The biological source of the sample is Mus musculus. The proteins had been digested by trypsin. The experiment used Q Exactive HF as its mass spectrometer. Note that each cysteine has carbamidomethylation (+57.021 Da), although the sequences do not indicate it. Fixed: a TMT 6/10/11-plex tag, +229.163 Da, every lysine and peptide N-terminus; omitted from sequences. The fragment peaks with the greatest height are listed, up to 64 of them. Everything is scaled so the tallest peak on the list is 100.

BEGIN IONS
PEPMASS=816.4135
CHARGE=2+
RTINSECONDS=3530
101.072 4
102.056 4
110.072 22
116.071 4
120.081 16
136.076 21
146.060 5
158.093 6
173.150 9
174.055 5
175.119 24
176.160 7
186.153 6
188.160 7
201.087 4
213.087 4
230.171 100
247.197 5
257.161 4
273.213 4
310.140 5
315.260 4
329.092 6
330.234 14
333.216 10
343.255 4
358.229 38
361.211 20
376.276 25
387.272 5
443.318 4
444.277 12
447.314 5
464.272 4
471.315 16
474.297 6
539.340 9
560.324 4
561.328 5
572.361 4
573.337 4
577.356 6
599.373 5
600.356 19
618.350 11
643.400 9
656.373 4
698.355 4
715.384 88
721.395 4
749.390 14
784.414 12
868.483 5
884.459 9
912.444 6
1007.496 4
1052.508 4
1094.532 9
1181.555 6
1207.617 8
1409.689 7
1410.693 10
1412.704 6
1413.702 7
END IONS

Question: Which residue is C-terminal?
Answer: The residue is arginine (R).

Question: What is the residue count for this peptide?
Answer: The peptide is 12 residues long.

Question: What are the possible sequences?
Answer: MISGMYM[Oxidation]GELVR
Match probability: 0.99

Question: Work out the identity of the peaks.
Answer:
mz,ion
175.119,y1
387.272,y3
573.337,y5
361.211,b1
474.297,b2
561.328,b3
618.350,b4
749.390,b5
158.093,y1-17
257.161,y2-17
656.373,y6-64
1007.496,y9-64
1094.532,y10-64
1207.617,y11-64
1052.508,b8-64
1181.555,b9-64
333.216,a1
721.395,a5
784.414,p-64^2
102.056,immonium E
136.076,immonium Y
230.171,tag ion

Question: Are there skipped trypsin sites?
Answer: The peptide contains none.